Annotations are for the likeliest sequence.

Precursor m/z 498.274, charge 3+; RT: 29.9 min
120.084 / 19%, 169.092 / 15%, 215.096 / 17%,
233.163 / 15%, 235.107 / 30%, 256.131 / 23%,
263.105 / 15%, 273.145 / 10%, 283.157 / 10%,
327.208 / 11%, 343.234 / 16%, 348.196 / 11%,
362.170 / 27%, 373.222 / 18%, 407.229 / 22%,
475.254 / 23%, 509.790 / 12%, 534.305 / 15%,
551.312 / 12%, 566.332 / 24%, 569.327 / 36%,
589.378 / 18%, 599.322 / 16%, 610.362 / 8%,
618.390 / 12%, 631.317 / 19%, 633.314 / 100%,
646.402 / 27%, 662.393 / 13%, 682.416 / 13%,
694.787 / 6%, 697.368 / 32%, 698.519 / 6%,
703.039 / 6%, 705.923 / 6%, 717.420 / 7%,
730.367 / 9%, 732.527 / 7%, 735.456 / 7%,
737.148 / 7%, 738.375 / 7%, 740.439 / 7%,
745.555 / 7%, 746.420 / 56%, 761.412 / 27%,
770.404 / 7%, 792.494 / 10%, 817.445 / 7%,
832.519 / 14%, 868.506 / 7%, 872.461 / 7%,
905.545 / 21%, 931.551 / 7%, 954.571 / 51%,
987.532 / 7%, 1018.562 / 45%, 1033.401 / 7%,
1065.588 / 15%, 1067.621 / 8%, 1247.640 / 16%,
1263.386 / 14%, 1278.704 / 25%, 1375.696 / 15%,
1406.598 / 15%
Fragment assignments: y3+ +M[+15.9949]LK at 407.229 | y6+ +LPE at 746.420 | y8+ +SK[+57.0215] at 1018.562 | y8++ at 509.790 | y9++ +L at 566.332 | y10+ +F at 1278.704 | y11++ +D at 697.368 | b3+ +VDF at 362.170 | b4+ +L at 475.254 | y3-CH4SO+ at 343.234 | y5-CH4SO+ at 569.327 | y6-CH4SO+ at 682.416 | b6-NH3+ at 730.367
Best hit: VDFLSK[+57.0215]LPEM[+15.9949]LK, 0.30
Measured neutral mass: 1491.800 Da

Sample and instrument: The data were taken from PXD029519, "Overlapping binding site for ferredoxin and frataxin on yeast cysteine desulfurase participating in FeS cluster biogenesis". Species in the dataset: Escherichia coli and Saccharomyces cerevisiae. Recorded for this sample: extract: in-gel trypsin digest. Proteolytic enzyme: trypsin. Spectra were acquired on TripleTOF 5600.